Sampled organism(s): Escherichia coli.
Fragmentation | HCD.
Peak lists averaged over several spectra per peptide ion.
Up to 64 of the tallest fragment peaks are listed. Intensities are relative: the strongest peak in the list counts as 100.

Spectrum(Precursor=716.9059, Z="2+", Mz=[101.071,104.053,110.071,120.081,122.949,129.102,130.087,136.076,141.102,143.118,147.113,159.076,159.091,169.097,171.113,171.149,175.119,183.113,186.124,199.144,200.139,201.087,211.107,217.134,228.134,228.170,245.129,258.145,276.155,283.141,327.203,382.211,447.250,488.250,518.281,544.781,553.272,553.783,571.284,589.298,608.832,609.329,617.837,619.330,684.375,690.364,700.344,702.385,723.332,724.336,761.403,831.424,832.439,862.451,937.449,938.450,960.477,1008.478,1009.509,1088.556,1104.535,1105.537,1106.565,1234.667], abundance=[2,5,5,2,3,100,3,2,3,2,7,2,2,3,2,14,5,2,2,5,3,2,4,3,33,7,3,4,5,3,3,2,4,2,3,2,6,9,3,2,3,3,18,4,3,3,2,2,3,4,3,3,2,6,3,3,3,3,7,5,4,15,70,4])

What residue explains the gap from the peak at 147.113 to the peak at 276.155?
Observed 129.042, residue mass 129.043, matched to glutamate (E).

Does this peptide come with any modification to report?
No modification to report.

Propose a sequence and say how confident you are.
VVKPFTAATLEEK (99%)

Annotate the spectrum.
y(1)-H2O: 129.102
y(10): 1106.565
y(11)^2: 617.837
a(2): 171.149
y(1): 147.113
y(8): 862.451
b(2): 199.144
y(2): 276.155
y(10)-H2O: 1088.556
y(5): 619.330
y(11): 1234.667
y(2)-H2O: 258.145
y(6): 690.364
y(7): 761.403
y(11)-NH3^2: 609.329
y(1)-NH3: 130.087
y(4): 518.281
y(11)-H2O^2: 608.832
internal PFTAAT: 589.298
imm(F): 120.081
y(10)-H2O^2: 544.781
internal PFTAA: 488.250

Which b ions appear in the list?
b2.

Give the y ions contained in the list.
y1, y2, y4, y5, y6, y7, y8, y10 and y11.

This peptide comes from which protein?
Chemotaxis protein CheY (cheY, P0AE67), residues 107 to 119.

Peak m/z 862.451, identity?
m/z 862.451 is assigned as y(8), that is, the last 8 residues (TAATLEEK), charge 1+.